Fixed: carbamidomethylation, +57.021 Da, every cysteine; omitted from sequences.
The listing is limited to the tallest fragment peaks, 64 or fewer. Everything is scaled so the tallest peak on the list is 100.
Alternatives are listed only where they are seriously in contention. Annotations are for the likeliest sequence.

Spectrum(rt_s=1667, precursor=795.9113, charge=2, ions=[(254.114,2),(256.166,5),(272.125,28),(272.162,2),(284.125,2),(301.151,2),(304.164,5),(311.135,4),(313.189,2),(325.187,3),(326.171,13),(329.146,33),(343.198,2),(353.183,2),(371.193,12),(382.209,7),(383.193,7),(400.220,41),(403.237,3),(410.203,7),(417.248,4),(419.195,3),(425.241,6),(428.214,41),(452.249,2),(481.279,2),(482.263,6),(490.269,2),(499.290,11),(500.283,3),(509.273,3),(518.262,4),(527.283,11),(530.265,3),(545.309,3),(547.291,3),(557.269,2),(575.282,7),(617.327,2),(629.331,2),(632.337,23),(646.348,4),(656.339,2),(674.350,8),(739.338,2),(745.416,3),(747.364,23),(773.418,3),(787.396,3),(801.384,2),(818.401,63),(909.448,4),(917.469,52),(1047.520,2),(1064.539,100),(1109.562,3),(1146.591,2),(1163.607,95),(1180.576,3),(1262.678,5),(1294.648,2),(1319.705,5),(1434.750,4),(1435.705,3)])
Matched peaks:
ion	m/z
y9	1064.539
y10	1163.607
y7	818.401
y8	917.469
y3-NH3	400.220
b5	428.214
b4	329.146
b3	272.125
y5	632.337
y6	747.364
internal-QIE	371.193
a6	499.290
b6	527.283
b7	674.350
b5-H2O	410.203
y2	304.164
internal-GVV	256.166
y11	1262.678
y12	1319.705
b4-H2O	311.135
y3	417.248
p-NH3 2+	787.396
internal-GVVF	403.237
y4	545.309
b8	773.418
b6-H2O	509.273
internal-QIE-H2O	353.183
a4	301.151
b7-H2O	656.339
y10-NH3	1146.591
b3-H2O	254.114
y9-NH3	1047.520
Possible sequences:
#1 GVDGVVFVADSQIER (prob. 99%)
PTMs: none | Formula: C69H111N19O24 | Error: +2.0 ppm | Backbone bonds with an ion: 11 of 14 | From protein: Mutual gliding-motility protein MglA (mglA, Q1DB04) | Observed mass: 1589.808 Da | Residues whose order the peaks leave open: G1-D3, E14-R15

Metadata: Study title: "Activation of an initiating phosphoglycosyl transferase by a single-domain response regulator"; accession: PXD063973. The sample is from Myxococcus xanthus DK 1622. Conditions of this sample: strain: DK1622 background; material: cells. Protein digestion was performed with trypsin. These are HCD spectra acquired on Orbitrap Exploris 480.